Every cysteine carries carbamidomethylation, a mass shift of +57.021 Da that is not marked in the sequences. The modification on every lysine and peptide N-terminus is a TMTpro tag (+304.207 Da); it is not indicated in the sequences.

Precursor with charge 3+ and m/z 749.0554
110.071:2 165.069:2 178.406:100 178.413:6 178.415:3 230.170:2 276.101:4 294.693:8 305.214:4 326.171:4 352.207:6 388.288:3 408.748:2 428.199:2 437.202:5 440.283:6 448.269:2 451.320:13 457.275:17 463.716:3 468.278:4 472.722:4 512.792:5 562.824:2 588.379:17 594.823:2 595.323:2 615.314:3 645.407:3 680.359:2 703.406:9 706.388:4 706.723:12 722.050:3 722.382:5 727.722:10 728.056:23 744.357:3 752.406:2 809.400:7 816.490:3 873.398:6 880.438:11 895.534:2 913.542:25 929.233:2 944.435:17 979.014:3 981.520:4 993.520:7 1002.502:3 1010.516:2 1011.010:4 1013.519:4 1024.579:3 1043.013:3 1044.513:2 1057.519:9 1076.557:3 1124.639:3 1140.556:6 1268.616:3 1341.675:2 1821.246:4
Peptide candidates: {"YM(ox)EEAIM(ox)QPLDHK": "confident"}
Modifications: oxidation on M2 and oxidation on M7
Formula: C86[13C]14H159N19[15N]4O30S2
Theoretical neutral mass: 2244.1416 Da
Mass error: +1.2 ppm
Share of listed intensity explained: 56%
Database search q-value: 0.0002
From protein: 6-pyruvoyl tetrahydrobiopterin synthase (PTS, Q03393)
Organism: Homo sapiens
Stretches of unproven order: M7-Q8
Peak assignments: 110.071 -> imm H, 294.693 -> y2²⁺, 305.214 -> intact tag, 326.171 -> internal-PLD, 352.207 -> y3²⁺, 408.748 -> y4²⁺, 440.283 -> a1, 448.269 -> y5-H2O²⁺, 451.320 -> y1, 457.275 -> y5²⁺, 468.278 -> b1, 512.792 -> y6-NH3²⁺, 562.824 -> y7-CH4SO²⁺, 588.379 -> y2, 594.823 -> y7²⁺, 595.323 -> y7²⁺ isotope, 615.314 -> b2, 680.359 -> b3-CH4SO, 703.406 -> y3, 727.722 -> prec-CH4SO³⁺, 728.056 -> prec-CH4SO³⁺ isotope, 744.357 -> b3, 809.400 -> b4-CH4SO, 816.490 -> y4, 873.398 -> b4, 880.438 -> y12-H2O²⁺, 895.534 -> y5-H2O, 913.542 -> y5, 944.435 -> b5, 993.520 -> b6-CH4SO, 1024.579 -> y6-NH3, 1057.519 -> b6, 1124.639 -> y7-CH4SO, 1140.556 -> b7-CH4SO, 1268.616 -> b8-CH4SO

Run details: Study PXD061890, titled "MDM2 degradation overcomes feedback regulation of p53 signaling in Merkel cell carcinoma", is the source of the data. Organism: Homo sapiens. Proteolysis: trypsin. Acquired on Orbitrap Fusion Lumos with HCD.